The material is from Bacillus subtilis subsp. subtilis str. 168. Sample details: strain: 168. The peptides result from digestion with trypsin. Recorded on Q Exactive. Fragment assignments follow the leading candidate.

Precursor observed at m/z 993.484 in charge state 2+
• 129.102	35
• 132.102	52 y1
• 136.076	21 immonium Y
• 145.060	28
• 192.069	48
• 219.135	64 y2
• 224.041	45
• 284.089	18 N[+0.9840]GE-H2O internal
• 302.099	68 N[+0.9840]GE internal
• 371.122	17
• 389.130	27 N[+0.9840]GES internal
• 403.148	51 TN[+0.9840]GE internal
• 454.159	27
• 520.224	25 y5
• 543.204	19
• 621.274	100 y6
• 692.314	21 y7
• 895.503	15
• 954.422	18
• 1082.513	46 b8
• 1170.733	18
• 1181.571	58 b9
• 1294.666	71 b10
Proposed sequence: KSFNWYQQVIATN[+0.9840]GESL (0.45) or KSFNWYQQVIATN[+0.9840]GESI (0.45) or none of these (0.10)